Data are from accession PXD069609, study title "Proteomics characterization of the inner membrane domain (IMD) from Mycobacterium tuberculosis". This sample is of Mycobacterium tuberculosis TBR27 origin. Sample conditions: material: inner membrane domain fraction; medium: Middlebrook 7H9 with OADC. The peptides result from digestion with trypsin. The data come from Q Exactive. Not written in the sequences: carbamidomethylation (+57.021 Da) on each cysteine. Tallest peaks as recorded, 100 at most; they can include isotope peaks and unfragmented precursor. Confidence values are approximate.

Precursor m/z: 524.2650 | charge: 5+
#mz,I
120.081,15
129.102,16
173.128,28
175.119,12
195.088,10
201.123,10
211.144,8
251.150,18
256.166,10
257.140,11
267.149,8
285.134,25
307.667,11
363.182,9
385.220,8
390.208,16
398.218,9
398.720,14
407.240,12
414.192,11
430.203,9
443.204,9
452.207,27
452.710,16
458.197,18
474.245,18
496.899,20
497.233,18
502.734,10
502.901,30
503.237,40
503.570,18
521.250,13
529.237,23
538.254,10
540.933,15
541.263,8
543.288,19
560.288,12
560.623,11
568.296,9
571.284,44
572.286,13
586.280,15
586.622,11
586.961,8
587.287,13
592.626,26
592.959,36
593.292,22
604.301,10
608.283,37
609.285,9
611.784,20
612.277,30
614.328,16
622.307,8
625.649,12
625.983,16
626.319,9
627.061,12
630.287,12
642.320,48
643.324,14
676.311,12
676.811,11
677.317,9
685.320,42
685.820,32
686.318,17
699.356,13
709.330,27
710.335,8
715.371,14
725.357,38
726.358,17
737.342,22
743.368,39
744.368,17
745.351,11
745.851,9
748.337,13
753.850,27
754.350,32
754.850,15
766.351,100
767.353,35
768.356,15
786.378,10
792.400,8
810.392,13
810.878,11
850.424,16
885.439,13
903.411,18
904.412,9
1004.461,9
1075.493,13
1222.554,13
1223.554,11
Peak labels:
120.081  imm(F)
175.119  y1
195.088  int(HG)
201.123  a2
251.150  int(IH)
256.166  int(VGV)
257.140  int(HF-CO)
285.134  int(HF)
363.182  b7-H2O²⁺
385.220  b3
390.208  y3
398.218  int(IHF)
407.240  int(GVIH)
443.204  y8-H2O²⁺
452.207  y8²⁺
452.710  y8²⁺ 13C
458.197  int(DRGE)
502.734  y9²⁺
502.901  y13³⁺
503.237  y4-H2O
521.250  y4
538.254  y10²⁺
543.288  a5
571.284  b5
572.286  b5 13C
592.626  y16³⁺
592.959  y16³⁺ 13C
593.292  y16³⁺ 13C2
608.283  y5
609.285  y5 13C
611.784  y11²⁺
612.277  y11²⁺ 13C
614.328  a6
625.649  y17³⁺
625.983  y17³⁺ 13C
626.319  y17³⁺ 13C2
642.320  b6
643.324  b6 13C
676.311  y12-H2O²⁺
676.811  y12-H2O²⁺ 13C
677.317  y12-H2O²⁺ 13C2
685.320  y12²⁺
685.820  y12²⁺ 13C
686.318  y12²⁺ 13C2
709.330  y6
710.335  y6 13C
715.371  a7
725.357  b7-H2O
726.358  b7-H2O 13C
743.368  b7
744.368  b7 13C
748.337  y7-H2O
753.850  y13²⁺
754.350  y13²⁺ 13C
754.850  y13²⁺ 13C2
766.351  y7
767.353  y7 13C
768.356  y7 13C2
810.392  y14²⁺
903.411  y8
904.412  y8 13C
1004.461  y9
1075.493  y10
1222.554  y11
1223.554  y11 13C
Match: IDRGEATVGVIHFFATHGTSMTNR (confidence 0.99)
Mods: none | Formula: C113H177N35O35S | Theoretical neutral mass: 2616.2867 Da | Precursor error: +0.7 ppm | Backbone bonds with an ion: 18 of 23 | From protein: Neutral ceramidase (Rv0669c, O06769)